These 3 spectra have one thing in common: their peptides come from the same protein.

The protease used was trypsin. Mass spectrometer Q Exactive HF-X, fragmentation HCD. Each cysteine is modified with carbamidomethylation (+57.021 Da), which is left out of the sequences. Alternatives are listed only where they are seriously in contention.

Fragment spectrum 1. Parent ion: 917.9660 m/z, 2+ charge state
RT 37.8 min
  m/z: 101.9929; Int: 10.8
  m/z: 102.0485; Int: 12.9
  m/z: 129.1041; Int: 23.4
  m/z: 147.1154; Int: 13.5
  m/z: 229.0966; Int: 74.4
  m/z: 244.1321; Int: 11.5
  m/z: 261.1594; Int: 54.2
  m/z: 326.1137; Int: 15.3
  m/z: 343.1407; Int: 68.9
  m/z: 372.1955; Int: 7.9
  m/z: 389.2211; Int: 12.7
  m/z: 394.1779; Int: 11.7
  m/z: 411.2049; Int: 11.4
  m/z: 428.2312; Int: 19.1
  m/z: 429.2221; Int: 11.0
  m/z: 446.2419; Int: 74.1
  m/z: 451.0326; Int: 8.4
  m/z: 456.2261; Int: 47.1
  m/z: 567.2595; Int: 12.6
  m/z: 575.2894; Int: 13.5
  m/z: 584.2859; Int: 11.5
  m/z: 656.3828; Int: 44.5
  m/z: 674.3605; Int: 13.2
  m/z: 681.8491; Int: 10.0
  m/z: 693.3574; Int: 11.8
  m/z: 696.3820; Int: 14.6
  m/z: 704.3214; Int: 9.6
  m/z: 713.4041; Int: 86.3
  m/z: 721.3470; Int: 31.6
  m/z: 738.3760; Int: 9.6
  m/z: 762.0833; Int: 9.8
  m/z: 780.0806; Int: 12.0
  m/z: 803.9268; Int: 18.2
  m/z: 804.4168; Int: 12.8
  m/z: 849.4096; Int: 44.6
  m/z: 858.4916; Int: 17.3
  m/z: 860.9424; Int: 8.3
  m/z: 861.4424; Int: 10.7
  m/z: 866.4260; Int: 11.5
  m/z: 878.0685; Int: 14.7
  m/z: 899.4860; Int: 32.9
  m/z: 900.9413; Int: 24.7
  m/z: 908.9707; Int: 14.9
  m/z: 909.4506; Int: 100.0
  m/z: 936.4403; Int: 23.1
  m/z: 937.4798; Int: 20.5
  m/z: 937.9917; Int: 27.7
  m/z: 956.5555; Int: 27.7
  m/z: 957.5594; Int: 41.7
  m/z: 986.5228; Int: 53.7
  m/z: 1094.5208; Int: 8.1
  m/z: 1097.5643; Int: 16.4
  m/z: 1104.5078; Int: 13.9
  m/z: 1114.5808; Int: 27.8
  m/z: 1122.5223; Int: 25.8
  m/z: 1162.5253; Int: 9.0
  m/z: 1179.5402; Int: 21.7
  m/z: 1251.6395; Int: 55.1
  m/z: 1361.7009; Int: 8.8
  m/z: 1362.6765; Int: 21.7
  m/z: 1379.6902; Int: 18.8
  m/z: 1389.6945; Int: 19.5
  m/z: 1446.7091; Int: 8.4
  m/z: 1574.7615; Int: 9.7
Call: NNNIQHQSWGPLGQNK
How sure: 99%
Matched peaks:
- 147.12: y1
- 261.16: y2
- 389.22: y3
- 446.24: y4
- 656.38: y6
- 713.40: y7
- 899.49: y8
- 986.52: y9
- 1114.58: y10
- 1251.64: y11
- 1379.69: y12
- 803.93: y14 2+
- 860.94: y15 2+
- 229.10: b2
- 343.14: b3
- 456.23: b4
- 584.29: b5
- 721.35: b6
- 849.41: b7
- 936.44: b8
- 1122.52: b9
- 1179.54: b10
- 1389.69: b12
- 1446.71: b13
- 1574.76: b14
- 129.10: y1-H2O
- 244.13: y2-NH3
- 372.20: y3-NH3
- 428.23: y4-H2O
- 696.38: y7-NH3
- 1361.70: y12-H2O
- 1362.68: y12-NH3
- 326.11: b3-NH3
- 567.26: b5-NH3
- 704.32: b6-NH3
- 1104.51: b9-H2O
- 1162.53: b10-NH3
- 693.36: a6
- 1094.52: a9
- 909.45: precursor-NH3 2+
- 861.44: y15 2+ iso1

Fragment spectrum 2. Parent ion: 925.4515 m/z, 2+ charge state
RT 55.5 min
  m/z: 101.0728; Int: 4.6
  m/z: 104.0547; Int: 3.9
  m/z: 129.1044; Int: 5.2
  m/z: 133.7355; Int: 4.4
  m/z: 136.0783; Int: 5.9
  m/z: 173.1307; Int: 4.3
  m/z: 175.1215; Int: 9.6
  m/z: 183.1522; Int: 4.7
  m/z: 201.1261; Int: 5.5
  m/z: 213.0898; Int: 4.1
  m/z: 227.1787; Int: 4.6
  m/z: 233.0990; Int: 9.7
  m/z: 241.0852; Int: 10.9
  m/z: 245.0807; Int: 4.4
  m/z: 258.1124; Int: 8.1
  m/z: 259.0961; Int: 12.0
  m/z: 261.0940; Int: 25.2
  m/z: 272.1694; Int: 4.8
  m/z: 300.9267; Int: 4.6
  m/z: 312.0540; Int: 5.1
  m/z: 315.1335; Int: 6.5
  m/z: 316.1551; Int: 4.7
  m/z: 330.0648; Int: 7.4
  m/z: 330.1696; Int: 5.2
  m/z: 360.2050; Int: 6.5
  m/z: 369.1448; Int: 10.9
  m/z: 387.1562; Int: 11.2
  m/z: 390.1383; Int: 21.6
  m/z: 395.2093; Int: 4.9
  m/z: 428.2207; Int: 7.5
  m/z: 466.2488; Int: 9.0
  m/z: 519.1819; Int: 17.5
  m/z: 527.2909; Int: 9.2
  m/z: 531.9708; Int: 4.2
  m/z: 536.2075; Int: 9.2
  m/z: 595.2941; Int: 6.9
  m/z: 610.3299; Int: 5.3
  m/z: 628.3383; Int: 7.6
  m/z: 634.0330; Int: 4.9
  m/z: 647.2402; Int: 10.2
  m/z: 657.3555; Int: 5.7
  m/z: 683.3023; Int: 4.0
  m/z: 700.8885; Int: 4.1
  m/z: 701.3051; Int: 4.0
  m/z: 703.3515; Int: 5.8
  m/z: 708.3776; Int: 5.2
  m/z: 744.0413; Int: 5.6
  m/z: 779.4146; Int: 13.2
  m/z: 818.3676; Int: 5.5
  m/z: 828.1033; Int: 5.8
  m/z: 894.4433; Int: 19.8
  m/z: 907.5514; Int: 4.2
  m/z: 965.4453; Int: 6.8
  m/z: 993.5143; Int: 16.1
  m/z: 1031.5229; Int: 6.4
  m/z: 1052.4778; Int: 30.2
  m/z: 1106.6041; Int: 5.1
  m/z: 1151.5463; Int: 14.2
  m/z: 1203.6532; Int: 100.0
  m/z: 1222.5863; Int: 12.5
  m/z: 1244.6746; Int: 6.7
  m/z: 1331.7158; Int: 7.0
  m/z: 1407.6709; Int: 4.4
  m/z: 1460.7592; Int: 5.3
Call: MEEEQPIVDALEAGYR
How sure: 99%
Matched peaks:
- 175.12: y1
- 395.21: y3
- 466.25: y4
- 595.29: y5
- 708.38: y6
- 779.41: y7
- 894.44: y8
- 993.51: y9
- 1106.60: y10
- 1203.65: y11
- 1331.72: y12
- 1460.76: y13
- 261.09: b2
- 390.14: b3
- 519.18: b4
- 647.24: b5
- 657.36: y12-H2O 2+
- 233.10: a2
- 241.09: int EE-H2O
- 258.11: int EQ
- 259.10: int EE
- 369.14: int EEQ-H2O
- 387.16: int EEQ
- 101.07: imm(Q)
- 104.05: imm(M)
- 136.08: imm(Y)
Probably co-isolated: SLDEGQAVSFDVEDGQR, 2+, precursor 926.44. Ions: b2 201.13, b3 316.16, y3 360.21, y6 703.35, y8 965.45, y9 1052.48, y10 1151.55, y11 1222.59, y13 1407.67

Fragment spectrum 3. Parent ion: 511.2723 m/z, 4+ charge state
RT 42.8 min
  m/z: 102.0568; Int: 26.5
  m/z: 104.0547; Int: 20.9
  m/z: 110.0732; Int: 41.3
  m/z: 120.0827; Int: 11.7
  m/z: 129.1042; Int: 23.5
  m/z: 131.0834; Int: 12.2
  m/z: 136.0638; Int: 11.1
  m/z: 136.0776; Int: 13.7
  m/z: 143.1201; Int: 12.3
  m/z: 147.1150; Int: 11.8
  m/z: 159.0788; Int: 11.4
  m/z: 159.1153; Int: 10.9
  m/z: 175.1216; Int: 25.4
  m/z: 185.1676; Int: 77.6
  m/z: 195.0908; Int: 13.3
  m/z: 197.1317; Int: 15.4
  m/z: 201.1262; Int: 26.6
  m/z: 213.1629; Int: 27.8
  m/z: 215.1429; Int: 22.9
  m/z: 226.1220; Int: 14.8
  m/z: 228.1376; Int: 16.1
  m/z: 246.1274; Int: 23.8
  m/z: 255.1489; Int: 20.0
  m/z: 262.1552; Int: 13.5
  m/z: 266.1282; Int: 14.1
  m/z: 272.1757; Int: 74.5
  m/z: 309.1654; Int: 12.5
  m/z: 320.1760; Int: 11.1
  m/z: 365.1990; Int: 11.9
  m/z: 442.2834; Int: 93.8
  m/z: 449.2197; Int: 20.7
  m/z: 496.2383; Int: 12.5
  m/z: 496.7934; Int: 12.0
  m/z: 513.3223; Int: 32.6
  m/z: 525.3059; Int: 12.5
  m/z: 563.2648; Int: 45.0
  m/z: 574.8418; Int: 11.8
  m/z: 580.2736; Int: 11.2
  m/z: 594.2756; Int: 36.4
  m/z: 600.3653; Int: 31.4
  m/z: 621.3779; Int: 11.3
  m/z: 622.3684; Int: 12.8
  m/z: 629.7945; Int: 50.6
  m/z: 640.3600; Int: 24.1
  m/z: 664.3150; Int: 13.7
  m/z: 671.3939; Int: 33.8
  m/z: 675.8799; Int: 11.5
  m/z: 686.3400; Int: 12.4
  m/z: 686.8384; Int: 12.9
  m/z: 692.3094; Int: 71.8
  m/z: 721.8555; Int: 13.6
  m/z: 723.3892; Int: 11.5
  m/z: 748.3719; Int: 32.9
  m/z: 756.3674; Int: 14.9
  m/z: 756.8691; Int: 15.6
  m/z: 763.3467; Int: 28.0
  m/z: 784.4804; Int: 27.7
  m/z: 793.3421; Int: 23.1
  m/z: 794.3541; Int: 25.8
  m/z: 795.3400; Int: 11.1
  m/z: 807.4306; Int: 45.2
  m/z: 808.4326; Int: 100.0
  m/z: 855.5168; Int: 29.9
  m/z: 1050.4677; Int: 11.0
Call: RYENEAMVGHAIASAGIPR
How sure: 90%
Matched peaks:
- 175.12: y1
- 272.18: y2
- 442.28: y4
- 513.32: y5
- 671.39: y7
- 784.48: y8
- 855.52: y9
- 496.79: y10 2+
- 525.31: y11 2+
- 574.84: y12 2+
- 640.36: y13 2+
- 675.88: y14 2+
- 320.18: b2
- 449.22: b3
- 563.26: b4
- 692.31: b5
- 763.35: b6
- 594.28: b10 2+
- 629.79: b11 2+
- 686.34: b12 2+
- 721.86: b13 2+
- 255.15: y2-NH3
- 756.37: b14-H2O 2+
- 664.32: a5
- 131.08: int AS-CO
- 159.08: int AS
- 195.09: int GH
- 266.13: int GHA
- 365.20: int VGHA
- 102.06: imm(E)
- 104.05: imm(M)
- 110.07: imm(H)
- 136.08: imm(Y)
- 686.84: b12 2+ iso1
- 756.87: b14-H2O 2+ iso1

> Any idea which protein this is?
Aldo/keto reductase (ytbE, A0A1D2LK16, Brochothrix thermosphacta).

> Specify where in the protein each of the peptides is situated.
MEEEQPIVDALEAGYR (27-42), RYENEAMVGHAIASAGIPR (49-67), NNNIQHQSWGPLGQNK (177-192).

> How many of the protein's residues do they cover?
19% coverage, from 51 of 275 residues.